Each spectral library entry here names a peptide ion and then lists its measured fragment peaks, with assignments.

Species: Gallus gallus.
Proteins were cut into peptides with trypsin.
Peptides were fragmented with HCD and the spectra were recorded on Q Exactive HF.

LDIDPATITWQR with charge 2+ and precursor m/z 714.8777
1087.553,224 (y9)
989.490,70
972.527,999 (y8)
970.566,69
914.512,182
913.510,109
876.427,104
875.474,153 (y7)
804.439,226 (y6)
729.420,80
703.391,113 (y5)
590.308,208 (y4)
544.259,84
489.258,93 (y3)
457.228,70 (b4)
355.161,100
344.144,109 (int DID)
294.182,68
261.161,70
244.165,205
233.164,88
230.118,74
229.119,467 (b2)
228.134,98
227.176,74
227.103,145
226.119,67
217.136,92
216.098,121
215.140,104
213.160,74
213.086,85
212.103,85
211.144,84
205.099,104
203.122,89
201.124,409 (a2)
199.180,120
199.108,132
197.129,112
187.145,109
185.165,125
185.129,130
185.092,76
183.149,110
183.113,137
175.119,429 (y1)
173.129,87
171.113,72
169.134,82
169.097,164
160.079,135
159.093,217 (immonium W)
159.077,75
157.134,167
147.113,329
143.118,75
141.102,131
136.076,517
133.043,83
130.086,192
130.066,92
129.102,572
120.081,660
Match probability: 0.99

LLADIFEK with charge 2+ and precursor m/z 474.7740
835.456,149 (y7)
763.411,86
722.372,431 (y6)
706.409,21
651.334,92 (y5)
648.386,40
616.339,37
593.328,21
576.264,27
536.307,138 (y4)
535.300,25
463.183,24
447.224,58 (int ADIF)
423.224,271 (y3)
419.229,25
413.240,28 (b4)
390.202,24 (int IFE)
385.246,23 (a4)
376.186,28 (int DIF)
300.155,251 (int LAD)
285.087,29
277.118,81 (int FE)
276.156,183 (y2)
272.162,33
263.138,46
261.161,56 (int IF)
260.197,23
258.144,159 (y2-H2O)
249.125,40 (int FE-CO)
240.134,50
233.165,53 (int IF-CO)
229.119,55 (int DI)
228.135,25
227.176,240 (b2)
217.135,20
215.139,30
213.161,18
211.144,23
201.123,57 (int DI-CO)
200.140,87
199.181,999 (a2)
197.129,40
187.144,53
185.165,34
185.129,29 (int LA)
183.149,23
183.113,24
175.119,172
173.128,22
170.060,146
169.134,47
159.092,196
158.092,30
157.134,54 (int LA-CO)
155.118,24
147.113,243 (y1)
143.118,25
141.102,20
136.076,211
132.081,54
130.086,124 (y1-NH3)
130.066,79
129.102,249 (y1-H2O)
120.081,438 (immonium F)
Match probability: 0.99

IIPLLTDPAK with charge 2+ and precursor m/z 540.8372
966.501,45
965.504,23
949.479,22
854.498,424 (y8)
852.457,47
851.457,25
836.474,18
763.410,22
757.445,280 (y7)
726.402,19
723.409,39
722.412,36
708.397,23
675.381,20
648.384,23
644.361,490 (y6)
531.277,172 (y5)
522.294,64
443.250,23 (int LLTD)
430.230,79 (y4)
427.219,25 (int LTDP)
425.282,35
407.266,26
402.290,26
330.168,34 (int LTD)
324.229,127 (b3)
315.203,923 (y3)
312.156,29 (int LTD-H2O)
297.192,33 (y3-H2O)
288.203,22
249.161,30
233.166,23
228.642,24
228.134,45
227.176,216 (b2)
218.151,81 (y2)
215.139,22 (int LT)
211.144,564 (int IP)
211.105,18
201.124,33 (y2-NH3)
200.139,43 (y2-H2O)
199.181,999 (a2)
197.129,29 (int LT-H2O)
187.144,19 (int LT-CO)
187.108,27
185.165,18
183.149,832 (int IP-CO)
183.114,45
175.119,140
173.128,50
170.060,20
169.134,28
169.097,81 (int PA)
159.092,51
158.093,21
157.133,29
147.113,305 (y1)
143.118,52
141.102,60 (int PA-CO)
136.076,252
130.086,121 (y1-NH3)
130.065,30
129.102,292 (y1-H2O)
120.081,288
Match probability: 0.99

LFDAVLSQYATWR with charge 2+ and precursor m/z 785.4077
1309.654,180 (y11)
1194.628,87 (y10)
1124.655,114
1123.622,216
1117.605,66
1024.521,436 (y8)
1004.529,77
911.437,364 (y7)
824.408,96 (y6)
721.398,74
696.350,88 (y5)
688.359,85
525.309,68
447.230,105
399.228,67 (int DAVL)
376.187,230 (b3)
339.166,82
334.139,118 (int FDA)
329.183,75 (int LSQ)
326.173,70
311.174,79 (int LSQ-H2O)
286.141,139 (int DAV)
263.103,90 (int FD)
261.160,140 (b2)
249.160,81
244.130,108
233.165,259 (a2)
233.130,82
229.118,71
228.134,92
226.083,69
221.128,66
216.097,73 (int SQ)
215.139,100
213.160,71 (int VL)
213.087,102
201.123,154 (int LS)
200.139,124
199.180,104
197.128,108
187.144,86
187.108,134
185.164,125 (int VL-CO)
185.129,81
185.092,79
183.149,83
183.113,76 (int LS-H2O)
175.119,285 (y1)
173.129,85 (int LS-CO)
171.113,119 (int AV)
169.133,124
169.097,78
159.113,287
159.092,196 (immonium W)
157.134,77
157.097,80
155.081,77
147.113,209
143.118,113 (int AV-CO)
136.076,719 (immonium Y)
130.086,130
130.065,83
129.102,499
120.081,999 (immonium F)
Match probability: 0.99

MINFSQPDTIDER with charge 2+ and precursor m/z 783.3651
1445.660,33
1321.600,216 (y11)
1304.581,50 (y11-NH3)
1290.563,27
1207.560,173 (y10)
1060.491,451 (y9)
1047.460,33
1043.472,37 (y9-NH3)
1042.474,30 (y9-H2O)
1025.480,30
973.459,125 (y8)
956.435,116 (y8-NH3)
955.451,52 (y8-H2O)
845.401,999 (y7)
844.453,32
828.381,42 (y7-NH3)
827.389,24 (y7-H2O)
766.382,33
748.346,50 (y6)
687.357,26
656.304,26
633.320,284 (y5)
593.278,28 (b5)
577.244,22
542.243,32 (int PDTID)
532.272,30 (y4)
506.244,52 (b4)
478.249,56 (a4)
459.195,22
440.194,40
419.188,67 (y3)
402.161,27 (y3-NH3)
375.201,25 (int INF)
359.175,407 (b3)
349.150,58 (int NFS)
331.140,92 (int NFS-H2O)
304.162,542 (y2)
262.118,206 (int NF)
249.159,70
245.132,280 (b2)
245.072,23
234.124,297 (int NF-CO)
228.134,121 (int IN)
217.137,777 (a2)
217.100,41
216.096,40 (int SQ)
214.119,32
201.123,35
199.180,25
198.087,28 (int SQ-H2O)
197.129,32
175.119,231 (y1)
172.115,177
171.113,25
169.134,40
159.092,35
158.092,29 (y1-NH3)
147.113,82
143.118,32
136.076,180
130.086,38
130.065,29
129.102,115
120.081,152 (immonium F)
Match probability: 0.99